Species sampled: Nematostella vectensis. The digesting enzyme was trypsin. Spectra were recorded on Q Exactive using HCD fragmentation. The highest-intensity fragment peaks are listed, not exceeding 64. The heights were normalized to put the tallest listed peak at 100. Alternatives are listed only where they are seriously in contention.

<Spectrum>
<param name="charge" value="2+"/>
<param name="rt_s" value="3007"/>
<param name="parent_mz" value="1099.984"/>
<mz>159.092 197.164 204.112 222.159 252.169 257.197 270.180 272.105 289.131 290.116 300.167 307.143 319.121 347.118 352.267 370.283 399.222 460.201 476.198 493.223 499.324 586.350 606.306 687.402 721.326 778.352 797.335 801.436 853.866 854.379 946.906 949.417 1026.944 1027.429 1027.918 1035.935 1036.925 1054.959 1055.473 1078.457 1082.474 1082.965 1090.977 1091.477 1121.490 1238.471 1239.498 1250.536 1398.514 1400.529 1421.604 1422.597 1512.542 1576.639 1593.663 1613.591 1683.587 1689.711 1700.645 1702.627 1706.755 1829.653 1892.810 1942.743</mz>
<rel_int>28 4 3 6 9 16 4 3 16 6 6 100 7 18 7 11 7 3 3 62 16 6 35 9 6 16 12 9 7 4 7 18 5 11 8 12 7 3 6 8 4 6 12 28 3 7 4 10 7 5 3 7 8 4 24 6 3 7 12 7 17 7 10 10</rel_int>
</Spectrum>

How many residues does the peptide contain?
A total of 18 residues.

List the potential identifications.
KKLESTNC[Carbamidomethyl]C[Carbamidomethyl]EGNGDIWC[Carbamidomethyl]K (very strong)

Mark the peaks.
W immonium (159.092), b2 (257.197), y2-H2O (289.131), y2-NH3 (290.116), int(IW) (300.167), y2 (307.143), int(WC[Carbamidomethyl]-CO) (319.121), int(WC[Carbamidomethyl]) (347.118), b3-H2O (352.267), b3 (370.283), int(IWC[Carbamidomethyl]) (460.201), y3-NH3 (476.198), y3 (493.223), b4 (499.324), b5 (586.350), y4 (606.306), b6 (687.402), y5 (721.326), y6 (778.352), b14^2+ (797.335), b7 (801.436), b15^2+ (853.866), b16^2+ (946.906), y8 (949.417), b17^2+ (1026.944), y17-NH3^2+ (1027.429), y17^2+ (1035.935), y9 (1078.457), parent-H2O^2+ (1090.977), parent-NH3^2+ (1091.477), b9 (1121.490), y10 (1238.471), b10 (1250.536), y11 (1398.514), b12 (1421.604), y12 (1512.542), b14-NH3 (1576.639), b14 (1593.663), y13 (1613.591), y14-NH3 (1683.587), b15-NH3 (1689.711), y14 (1700.645), b15 (1706.755), y15 (1829.653), b16 (1892.810), y16 (1942.743)